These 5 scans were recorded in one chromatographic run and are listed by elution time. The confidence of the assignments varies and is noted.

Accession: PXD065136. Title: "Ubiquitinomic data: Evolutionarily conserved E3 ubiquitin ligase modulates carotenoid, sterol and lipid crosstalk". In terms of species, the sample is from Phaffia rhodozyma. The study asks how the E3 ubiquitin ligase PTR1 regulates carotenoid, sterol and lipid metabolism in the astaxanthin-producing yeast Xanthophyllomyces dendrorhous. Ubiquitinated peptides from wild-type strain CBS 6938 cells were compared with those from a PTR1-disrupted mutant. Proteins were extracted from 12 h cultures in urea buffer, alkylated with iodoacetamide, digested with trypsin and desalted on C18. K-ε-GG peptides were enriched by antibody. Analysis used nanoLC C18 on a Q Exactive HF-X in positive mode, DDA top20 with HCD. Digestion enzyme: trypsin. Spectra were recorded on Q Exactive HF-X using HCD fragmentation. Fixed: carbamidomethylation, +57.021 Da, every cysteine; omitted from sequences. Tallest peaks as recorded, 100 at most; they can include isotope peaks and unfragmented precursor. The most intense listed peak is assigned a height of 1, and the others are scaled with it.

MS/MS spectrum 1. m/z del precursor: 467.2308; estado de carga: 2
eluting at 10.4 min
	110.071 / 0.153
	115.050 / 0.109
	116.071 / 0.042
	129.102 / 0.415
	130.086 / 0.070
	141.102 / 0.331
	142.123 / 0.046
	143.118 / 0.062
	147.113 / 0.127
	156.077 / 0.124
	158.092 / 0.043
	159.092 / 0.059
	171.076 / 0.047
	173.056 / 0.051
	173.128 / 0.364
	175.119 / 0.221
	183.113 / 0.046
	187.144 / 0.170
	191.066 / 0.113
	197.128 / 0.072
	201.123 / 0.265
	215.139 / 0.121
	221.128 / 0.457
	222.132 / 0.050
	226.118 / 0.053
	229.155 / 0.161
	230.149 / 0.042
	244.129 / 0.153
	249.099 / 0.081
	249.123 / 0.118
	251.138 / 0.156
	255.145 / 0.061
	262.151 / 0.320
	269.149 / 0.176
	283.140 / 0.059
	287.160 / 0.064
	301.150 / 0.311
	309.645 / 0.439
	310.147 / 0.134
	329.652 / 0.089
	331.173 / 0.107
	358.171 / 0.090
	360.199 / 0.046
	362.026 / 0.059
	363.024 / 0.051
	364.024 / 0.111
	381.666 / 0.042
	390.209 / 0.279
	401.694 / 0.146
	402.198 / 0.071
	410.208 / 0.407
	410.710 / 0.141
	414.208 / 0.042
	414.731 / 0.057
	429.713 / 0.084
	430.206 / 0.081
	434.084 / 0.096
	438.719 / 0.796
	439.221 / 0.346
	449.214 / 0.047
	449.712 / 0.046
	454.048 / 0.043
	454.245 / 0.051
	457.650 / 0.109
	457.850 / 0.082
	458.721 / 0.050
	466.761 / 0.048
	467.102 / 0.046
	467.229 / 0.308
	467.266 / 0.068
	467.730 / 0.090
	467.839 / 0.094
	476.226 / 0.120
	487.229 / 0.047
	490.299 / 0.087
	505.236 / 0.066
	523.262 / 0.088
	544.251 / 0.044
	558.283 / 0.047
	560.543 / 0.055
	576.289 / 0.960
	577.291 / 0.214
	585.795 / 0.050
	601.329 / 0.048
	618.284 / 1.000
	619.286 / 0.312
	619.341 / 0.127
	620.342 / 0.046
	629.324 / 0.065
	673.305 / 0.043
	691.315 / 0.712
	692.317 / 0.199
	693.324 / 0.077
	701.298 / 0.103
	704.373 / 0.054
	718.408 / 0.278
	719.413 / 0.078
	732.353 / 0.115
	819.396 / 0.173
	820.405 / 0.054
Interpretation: no reliable match
Observed mass: 932.447 Da

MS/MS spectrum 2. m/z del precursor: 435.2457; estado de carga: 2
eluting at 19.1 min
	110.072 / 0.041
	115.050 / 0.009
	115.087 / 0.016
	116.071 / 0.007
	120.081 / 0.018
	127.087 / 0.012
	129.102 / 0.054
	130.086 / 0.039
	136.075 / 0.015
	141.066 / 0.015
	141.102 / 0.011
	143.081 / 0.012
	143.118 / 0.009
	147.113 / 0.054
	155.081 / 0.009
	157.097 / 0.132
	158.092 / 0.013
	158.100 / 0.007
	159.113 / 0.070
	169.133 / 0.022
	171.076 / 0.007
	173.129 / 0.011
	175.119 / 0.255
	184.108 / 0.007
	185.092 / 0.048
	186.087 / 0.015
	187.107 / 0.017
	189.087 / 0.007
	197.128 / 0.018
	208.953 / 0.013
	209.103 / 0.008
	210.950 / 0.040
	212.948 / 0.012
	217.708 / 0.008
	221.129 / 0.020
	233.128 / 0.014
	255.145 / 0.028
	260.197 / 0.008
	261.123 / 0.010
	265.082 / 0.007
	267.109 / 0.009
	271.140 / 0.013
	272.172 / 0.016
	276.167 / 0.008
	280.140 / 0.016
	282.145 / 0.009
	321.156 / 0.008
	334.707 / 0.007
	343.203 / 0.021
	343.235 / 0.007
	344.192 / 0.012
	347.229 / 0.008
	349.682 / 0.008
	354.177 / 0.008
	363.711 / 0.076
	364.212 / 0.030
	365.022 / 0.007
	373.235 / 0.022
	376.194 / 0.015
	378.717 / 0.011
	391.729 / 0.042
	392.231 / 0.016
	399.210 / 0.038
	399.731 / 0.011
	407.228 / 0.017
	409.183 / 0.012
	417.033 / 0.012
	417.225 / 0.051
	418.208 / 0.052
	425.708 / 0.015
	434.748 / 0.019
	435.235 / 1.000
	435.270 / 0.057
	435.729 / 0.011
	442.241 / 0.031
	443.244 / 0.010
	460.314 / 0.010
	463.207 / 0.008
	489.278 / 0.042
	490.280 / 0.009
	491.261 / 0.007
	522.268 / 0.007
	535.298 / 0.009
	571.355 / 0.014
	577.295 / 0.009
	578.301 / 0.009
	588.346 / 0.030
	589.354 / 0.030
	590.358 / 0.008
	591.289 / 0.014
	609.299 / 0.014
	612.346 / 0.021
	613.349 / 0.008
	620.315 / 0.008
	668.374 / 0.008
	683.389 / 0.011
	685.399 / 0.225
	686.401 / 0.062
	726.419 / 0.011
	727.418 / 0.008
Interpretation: SPPVISNR (prob. 90%)
Bond coverage: 6 of 7
Observed mass: 868.477 Da
Annotation:
157.097: a2
158.092: y1-NH3
158.100: a2 13C
175.119: y1
185.092: b2
282.145: b3
343.203: y6^2
376.194: y3
391.729: y7^2
392.231: y7^2 13C
489.278: y4
490.280: y4 13C
588.346: y5
668.374: y6-NH3
685.399: y6
686.401: y6 13C

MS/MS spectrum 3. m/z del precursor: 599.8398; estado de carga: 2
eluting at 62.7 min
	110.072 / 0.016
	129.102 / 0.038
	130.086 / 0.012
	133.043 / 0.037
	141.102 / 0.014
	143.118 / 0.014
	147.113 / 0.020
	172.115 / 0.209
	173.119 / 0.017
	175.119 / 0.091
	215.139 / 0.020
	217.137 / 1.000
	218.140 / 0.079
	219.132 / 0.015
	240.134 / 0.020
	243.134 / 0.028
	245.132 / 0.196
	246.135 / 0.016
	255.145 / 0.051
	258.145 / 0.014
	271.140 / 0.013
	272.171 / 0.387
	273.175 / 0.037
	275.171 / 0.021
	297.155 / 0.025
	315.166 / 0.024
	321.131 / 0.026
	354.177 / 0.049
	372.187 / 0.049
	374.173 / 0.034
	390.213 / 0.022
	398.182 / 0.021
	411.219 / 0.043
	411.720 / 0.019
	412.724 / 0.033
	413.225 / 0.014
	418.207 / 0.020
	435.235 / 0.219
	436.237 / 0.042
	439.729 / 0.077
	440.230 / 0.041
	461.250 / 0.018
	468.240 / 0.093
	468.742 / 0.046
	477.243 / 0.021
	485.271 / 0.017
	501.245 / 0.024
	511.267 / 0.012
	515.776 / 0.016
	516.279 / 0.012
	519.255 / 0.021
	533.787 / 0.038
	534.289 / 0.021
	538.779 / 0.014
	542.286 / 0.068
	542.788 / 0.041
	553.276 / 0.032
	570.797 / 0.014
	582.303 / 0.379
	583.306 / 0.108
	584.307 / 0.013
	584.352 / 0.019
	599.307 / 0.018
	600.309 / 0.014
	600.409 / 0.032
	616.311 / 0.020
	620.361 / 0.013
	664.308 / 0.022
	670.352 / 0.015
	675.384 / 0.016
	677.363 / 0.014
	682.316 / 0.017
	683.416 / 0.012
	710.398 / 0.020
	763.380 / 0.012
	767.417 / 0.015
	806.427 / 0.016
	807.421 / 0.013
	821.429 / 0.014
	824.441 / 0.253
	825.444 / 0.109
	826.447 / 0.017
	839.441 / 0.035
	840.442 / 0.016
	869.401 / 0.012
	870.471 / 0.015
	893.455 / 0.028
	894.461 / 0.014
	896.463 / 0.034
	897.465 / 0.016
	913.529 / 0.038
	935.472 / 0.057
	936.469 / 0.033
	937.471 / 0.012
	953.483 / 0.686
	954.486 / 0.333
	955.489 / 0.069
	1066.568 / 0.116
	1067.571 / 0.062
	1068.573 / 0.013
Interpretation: no peptide assigned
Observed mass: 1197.665 Da
Part of the spectrum fits: SGCSMTLWGAK [z=2] - y1 147.113, y3 275.171, y4 461.250, y6 675.384, y7 806.427, y8 893.455

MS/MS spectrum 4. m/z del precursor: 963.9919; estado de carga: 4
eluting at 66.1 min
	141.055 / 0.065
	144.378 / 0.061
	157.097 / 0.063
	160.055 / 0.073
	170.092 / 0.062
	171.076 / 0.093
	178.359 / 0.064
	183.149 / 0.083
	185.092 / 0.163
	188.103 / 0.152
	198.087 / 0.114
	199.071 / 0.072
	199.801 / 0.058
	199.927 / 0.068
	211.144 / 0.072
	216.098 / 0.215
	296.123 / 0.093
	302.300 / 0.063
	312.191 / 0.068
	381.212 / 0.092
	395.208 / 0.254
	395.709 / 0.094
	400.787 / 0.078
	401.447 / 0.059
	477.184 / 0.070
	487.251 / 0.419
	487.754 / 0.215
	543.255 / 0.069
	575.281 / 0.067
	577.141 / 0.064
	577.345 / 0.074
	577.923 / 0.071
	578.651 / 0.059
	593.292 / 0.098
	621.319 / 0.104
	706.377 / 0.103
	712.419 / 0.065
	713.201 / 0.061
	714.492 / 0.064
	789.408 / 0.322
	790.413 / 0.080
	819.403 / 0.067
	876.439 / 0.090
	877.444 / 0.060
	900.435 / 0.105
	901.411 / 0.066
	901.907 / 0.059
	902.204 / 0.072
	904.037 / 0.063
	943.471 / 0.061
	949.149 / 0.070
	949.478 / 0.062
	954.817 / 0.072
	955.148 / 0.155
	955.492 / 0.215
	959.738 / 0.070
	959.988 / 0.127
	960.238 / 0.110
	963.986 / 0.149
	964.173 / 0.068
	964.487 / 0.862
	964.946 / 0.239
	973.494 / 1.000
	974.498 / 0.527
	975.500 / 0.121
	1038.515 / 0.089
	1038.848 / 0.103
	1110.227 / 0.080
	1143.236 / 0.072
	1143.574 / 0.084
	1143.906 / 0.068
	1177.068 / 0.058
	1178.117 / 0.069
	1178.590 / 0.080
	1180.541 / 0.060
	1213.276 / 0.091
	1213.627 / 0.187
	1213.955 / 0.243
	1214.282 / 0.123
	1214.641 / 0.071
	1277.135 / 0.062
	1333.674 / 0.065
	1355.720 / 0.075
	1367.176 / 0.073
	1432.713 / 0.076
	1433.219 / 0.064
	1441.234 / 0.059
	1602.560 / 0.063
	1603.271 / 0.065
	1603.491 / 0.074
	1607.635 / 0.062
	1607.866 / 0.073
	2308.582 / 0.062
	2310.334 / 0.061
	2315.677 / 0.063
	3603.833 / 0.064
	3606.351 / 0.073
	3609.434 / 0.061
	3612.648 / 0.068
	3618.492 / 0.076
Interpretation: QSPITTLVESDNK[GG]EKNADKPSTPATLPSPATASTNK (prob. 20%) / QSPITTLVESDNKEK[GG]NADKPSTPATLPSPATASTNK (prob. 20%) / QSPITTLVESDNKEKNADK[GG]PSTPATLPSPATASTNK (prob. 20%)
Too few site-determining ions to place the modification firmly.
Observed mass: 3851.938 Da
Annotation, taking the likeliest candidate:
188.103: a2
198.087: b2-H2O
199.071: b2-NH3
216.098: b2
296.123: b3-NH3
312.191: internal PIT
395.208: y8^2
395.709: y8^2 13C
487.251: y10^2
487.754: y10^2 13C
621.319: y6
789.408: y8
790.413: y8 13C
876.439: y9
877.444: y9 13C
959.738: prec-NH3^4
959.988: prec-NH3^4 13C
960.238: prec-NH3^4 13C2
963.986: prec^4
973.494: y10
974.498: y10 13C
975.500: y10 13C2
1143.236: y32^3
1143.574: y32^3 13C
1143.906: y32^3 13C2
1213.276: y34^3
1333.674: b24^2
1355.720: y14

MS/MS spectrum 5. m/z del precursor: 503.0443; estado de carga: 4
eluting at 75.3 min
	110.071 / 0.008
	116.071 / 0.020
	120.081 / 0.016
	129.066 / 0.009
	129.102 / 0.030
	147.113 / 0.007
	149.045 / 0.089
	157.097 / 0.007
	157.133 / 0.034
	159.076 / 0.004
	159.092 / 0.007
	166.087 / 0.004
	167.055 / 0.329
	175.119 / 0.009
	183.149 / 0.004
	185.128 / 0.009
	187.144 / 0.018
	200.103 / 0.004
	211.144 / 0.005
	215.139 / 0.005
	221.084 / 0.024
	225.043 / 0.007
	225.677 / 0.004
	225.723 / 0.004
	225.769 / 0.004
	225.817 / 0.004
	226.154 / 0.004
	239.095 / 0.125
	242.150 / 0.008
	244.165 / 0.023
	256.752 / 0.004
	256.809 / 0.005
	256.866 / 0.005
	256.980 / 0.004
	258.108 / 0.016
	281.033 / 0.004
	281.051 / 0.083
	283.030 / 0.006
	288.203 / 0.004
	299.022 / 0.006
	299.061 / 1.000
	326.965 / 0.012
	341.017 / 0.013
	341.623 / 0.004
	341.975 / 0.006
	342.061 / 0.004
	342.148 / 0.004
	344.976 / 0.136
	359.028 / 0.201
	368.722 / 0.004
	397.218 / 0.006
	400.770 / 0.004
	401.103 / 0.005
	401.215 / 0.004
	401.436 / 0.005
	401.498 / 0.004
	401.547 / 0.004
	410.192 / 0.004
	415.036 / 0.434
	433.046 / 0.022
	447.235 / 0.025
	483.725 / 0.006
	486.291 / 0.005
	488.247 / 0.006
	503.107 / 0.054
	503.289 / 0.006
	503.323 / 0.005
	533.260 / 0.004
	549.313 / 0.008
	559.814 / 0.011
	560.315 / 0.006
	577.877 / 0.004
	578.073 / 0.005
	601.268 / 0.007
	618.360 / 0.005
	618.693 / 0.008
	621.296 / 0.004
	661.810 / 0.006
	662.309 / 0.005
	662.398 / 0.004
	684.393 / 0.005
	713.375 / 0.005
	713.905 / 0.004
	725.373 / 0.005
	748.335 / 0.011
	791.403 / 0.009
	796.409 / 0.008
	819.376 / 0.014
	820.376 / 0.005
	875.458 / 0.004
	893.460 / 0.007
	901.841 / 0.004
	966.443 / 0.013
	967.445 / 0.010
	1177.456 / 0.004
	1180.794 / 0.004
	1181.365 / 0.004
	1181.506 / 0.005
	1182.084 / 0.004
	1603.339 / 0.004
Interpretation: not identified
Observed mass: 2008.148 Da